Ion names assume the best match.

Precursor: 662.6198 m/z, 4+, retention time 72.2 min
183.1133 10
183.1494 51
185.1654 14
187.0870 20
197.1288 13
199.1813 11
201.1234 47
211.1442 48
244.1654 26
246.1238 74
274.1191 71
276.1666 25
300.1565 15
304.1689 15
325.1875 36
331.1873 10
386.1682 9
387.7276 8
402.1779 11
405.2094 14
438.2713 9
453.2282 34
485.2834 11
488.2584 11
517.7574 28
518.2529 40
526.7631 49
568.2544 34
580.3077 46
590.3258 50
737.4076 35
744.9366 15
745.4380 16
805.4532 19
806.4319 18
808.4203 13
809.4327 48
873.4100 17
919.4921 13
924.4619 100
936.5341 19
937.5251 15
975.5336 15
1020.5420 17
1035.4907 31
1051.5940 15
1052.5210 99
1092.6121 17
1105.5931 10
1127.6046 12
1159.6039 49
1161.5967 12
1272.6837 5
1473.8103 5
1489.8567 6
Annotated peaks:
276.1666,y2+ +TR
405.2094,y3+ +E
590.3258,y5+ +GK
331.1873,y6++ +A
387.7276,y7++ +L
975.5336,y9+ +SN
488.2584,y9++
1159.6039,y11+ +PS
580.3077,y11++
1272.6837,y12+ +L
1105.5931,y20++
737.4076,y20+++
211.1442,b2+ +IP
438.2713,b4+ +LN
744.9366,b13++
937.5251,b17++
183.1494,a2+
325.1875,int. PLN
386.1682,int. PSSN
745.4380,b13++ 13C
Candidate: IPLNPYLNLHSLLPSSNLAGKETR 90%
Modified residues: none; Molecular formula: C119H195N33O35; Calculated monoisotopic mass: 2646.4493 Da; Precursor error: +0.3 ppm; Matched intensity: 33%; Cleavages seen: 10 of 23; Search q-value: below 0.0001; Measured neutral mass: 2646.450 Da; Residues the ladder does not order: I1-P2, L3-N4, P5-L12, P14-S15, S16-N17, G20-K21, T23-R24

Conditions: The sample originates from Mus musculus. Experimental condition: material: nuclear extract; extract: GFP-trap immunoprecipitate. Protease used: trypsin. For these measurements the instrument was Q Exactive HF-X and fragmentation was done by HCD.